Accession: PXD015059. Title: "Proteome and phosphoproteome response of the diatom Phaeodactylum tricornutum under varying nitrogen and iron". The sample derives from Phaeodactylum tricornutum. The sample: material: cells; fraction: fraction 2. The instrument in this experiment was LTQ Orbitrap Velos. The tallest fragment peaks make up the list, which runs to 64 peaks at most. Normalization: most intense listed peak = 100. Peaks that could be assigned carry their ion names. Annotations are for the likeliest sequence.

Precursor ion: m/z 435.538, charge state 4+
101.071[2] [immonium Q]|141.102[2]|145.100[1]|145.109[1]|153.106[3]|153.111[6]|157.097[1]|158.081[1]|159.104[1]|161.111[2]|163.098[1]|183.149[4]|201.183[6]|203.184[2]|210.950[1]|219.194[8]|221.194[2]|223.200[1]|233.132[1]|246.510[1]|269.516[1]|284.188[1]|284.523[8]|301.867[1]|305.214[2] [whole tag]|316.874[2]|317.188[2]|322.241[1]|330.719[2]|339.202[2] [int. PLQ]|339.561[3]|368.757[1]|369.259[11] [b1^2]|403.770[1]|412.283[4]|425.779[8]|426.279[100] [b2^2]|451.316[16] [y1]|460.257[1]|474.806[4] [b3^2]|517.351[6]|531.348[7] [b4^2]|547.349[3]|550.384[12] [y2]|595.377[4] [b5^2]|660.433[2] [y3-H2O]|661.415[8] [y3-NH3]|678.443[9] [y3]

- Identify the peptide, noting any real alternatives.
  [+304.2054]-K[+304.2054]NPLQVK[+304.2054]
Match probability: 99%

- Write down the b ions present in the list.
  b1, b2, b3, b4 and b5.

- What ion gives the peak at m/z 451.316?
  At m/z 451.316: y1, corresponding to the last residue (K), charge 1+.